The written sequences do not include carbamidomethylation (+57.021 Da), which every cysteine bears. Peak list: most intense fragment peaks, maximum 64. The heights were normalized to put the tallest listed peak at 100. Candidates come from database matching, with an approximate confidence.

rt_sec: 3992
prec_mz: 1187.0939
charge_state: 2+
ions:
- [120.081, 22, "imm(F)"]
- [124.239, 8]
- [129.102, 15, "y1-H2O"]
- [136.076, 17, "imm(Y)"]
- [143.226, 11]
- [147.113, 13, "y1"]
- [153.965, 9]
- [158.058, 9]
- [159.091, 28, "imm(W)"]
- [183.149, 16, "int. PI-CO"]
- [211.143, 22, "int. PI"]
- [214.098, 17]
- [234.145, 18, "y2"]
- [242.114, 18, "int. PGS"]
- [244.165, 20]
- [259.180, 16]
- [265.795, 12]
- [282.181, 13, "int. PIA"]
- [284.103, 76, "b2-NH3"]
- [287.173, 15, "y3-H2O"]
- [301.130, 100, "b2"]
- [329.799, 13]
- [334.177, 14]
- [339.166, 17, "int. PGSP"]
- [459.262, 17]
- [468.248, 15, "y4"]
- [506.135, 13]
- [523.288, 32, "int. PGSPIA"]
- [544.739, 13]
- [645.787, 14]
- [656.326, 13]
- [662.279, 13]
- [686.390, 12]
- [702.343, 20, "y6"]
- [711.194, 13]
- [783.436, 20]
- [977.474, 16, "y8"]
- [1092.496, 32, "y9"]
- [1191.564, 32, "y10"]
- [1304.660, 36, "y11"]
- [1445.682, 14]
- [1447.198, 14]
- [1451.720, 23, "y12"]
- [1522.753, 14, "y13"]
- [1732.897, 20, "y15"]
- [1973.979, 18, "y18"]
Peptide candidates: {"WNVPGSPIAFLVDFQSFYASK": "99%"}
Modified residues: none
Chemical formula: C115H161N25O30
Mass error: -4.6 ppm
Matched intensity: 70%
Residues whose order the peaks leave open: W1-N2, P4-S6, P7-I8, F14-Q15, S16-F17, Y18-A19

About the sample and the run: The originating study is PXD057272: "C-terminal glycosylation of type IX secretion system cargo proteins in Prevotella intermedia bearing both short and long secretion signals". The specimen is from Prevotella intermedia ATCC 25611 = DSM 20706. The sample: strain: ATCC 25611; medium: brain-heart infusion and tryptic soy broth with hemin, vitamin K and cysteine; time: 24 h growth. The protease here was trypsin. Measurements were performed with Orbitrap Fusion Lumos as the instrument.